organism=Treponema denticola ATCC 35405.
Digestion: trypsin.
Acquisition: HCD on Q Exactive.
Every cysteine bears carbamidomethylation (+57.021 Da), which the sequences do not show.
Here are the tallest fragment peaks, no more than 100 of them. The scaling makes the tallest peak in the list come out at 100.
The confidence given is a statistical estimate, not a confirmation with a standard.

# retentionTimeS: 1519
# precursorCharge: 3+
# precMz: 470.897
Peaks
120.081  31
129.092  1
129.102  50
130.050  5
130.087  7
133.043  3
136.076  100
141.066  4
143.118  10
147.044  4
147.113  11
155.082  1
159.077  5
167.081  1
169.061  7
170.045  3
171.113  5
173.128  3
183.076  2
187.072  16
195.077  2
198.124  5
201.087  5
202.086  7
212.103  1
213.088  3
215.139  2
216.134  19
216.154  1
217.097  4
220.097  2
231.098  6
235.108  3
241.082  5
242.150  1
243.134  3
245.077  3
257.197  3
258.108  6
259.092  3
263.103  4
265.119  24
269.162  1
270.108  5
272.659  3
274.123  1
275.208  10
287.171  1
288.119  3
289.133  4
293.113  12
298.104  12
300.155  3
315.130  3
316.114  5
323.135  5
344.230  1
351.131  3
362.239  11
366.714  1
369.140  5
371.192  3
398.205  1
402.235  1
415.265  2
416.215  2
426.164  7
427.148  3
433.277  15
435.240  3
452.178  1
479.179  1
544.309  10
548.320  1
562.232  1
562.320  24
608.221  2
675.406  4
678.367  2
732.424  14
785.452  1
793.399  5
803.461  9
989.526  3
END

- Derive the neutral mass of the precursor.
  Neutral mass: 1409.669 Da; formula: (m/z − 1.00728) × 3.

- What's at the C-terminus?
  Lysine, symbol K.

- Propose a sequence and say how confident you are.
  1. YEEGEAGIEASKK | 99%

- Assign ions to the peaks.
  136.08 [immonium Y], 129.10 [y1-H2O], 265.12 [a2], 562.32 [y5], 216.13 [int(SK)], 187.07 [int(EG)], 433.28 [y4], 732.42 [y7], 298.10 [int(EEG-H2O)], 293.11 [b2], 362.24 [y3], 147.11 [y1], 275.21 [y2], 544.31 [y5-H2O], 143.12 [int(GI-CO)], 803.46 [y8], 169.06 [int(EG-H2O)], 130.09 [y1-NH3], 231.10 [int(EE-CO)], 258.11 [int(GEA)], 159.08 [int(AS)], 201.09 [int(EA)], 241.08 [int(EE-H2O)], 171.11 [int(GI)], 316.11 [int(EEG)], 270.11 [int(EAS-H2O)], 198.12 [int(SK-H2O)], 141.07 [int(AS-H2O)], 675.41 [y6], 300.16 [int(GIE)], 259.09 [int(EE)], 272.66 [y5-H2O++], 989.53 [y10], 288.12 [int(EAS)], 257.20 [y2-H2O], 315.13 [int(GEAG)], 243.13 [int(IE)], 371.19 [int(EAGI)], 183.08 [int(EA-H2O)], 608.22 [b5], 215.14 [int(IE-CO)], 415.27 [y4-H2O], 416.22 [int(EASK)], 344.23 [y3-H2O], 479.18 [b4], 366.71 [y7++], 242.15 [int(AGI)], 269.16 [int(ASK-H2O)], 402.24 [y8++], 287.17 [int(ASK)], 785.45 [y8-H2O]

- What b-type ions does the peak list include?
  b2, b4 and b5.

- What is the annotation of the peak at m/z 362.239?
  The peak at m/z 362.239 belongs to y3, i.e. the last 3 residues (SKK), charge 1+.

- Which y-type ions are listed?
  y1, y2, y3, y4, y5, y6, y7, y8 and y10.

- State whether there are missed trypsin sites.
  1 missed, following K12.